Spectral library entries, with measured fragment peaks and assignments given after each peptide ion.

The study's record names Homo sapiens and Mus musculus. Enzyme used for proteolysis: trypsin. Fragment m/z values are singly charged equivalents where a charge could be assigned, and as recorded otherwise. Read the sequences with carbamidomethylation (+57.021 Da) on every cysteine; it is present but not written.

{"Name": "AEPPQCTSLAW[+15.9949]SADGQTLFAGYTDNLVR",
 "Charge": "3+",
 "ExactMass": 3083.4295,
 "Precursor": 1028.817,
 "ions": [[101.071, 6, "immonium Q"], [120.081, 9, "immonium F"], [136.075, 4, "immonium Y"], [175.086, 7], [175.118, 12, "y_1"], [201.086, 4, "b_2"], [215.138, 4, "internal-TL"], [220.074, 4], [248.068, 4], [274.186, 6, "y_2"], [313.148, 2], [323.170, 6, "internal-PPQ"], [331.158, 3], [359.099, 4], [384.149, 5], [401.161, 2], [445.239, 6], [459.183, 2], [501.312, 8, "y_4"], [523.248, 4, "b_5"], [542.218, 5], [616.337, 8, "y_5"], [683.275, 5, "b_6"], [717.385, 23, "y_6"], [744.282, 3], [784.343, 13], [790.842, 4], [791.330, 3], [826.531, 4], [855.390, 28], [856.881, 4], [871.358, 3, "b_8"], [872.352, 3], [880.446, 19, "y_7"], [937.469, 100, "y_8"], [965.427, 6], [984.439, 20, "b_9"], [1006.463, 5, "y_18-18^2"], [1008.505, 75, "y_9"], [1043.504, 5], [1055.480, 22, "b_10"], [1057.474, 10], [1058.455, 5], [1072.212, 3], [1109.903, 4], [1155.574, 94, "y_10"], [1257.552, 16, "b_11"], [1266.598, 6], [1268.650, 23, "y_11"], [1330.535, 4], [1331.556, 4], [1369.694, 21, "y_12"], [1415.614, 6, "b_13"], [1511.731, 8], [1511.749, 21], [1598.677, 41], [1616.691, 41], [1683.761, 5], [1798.765, 19, "b_17-18"], [1816.760, 17, "b_17"], [2398.158, 5], [2849.292, 5], [2866.343, 12, "y_26-18"], [3439.808, 5]]}
ID confidence: strong, 90%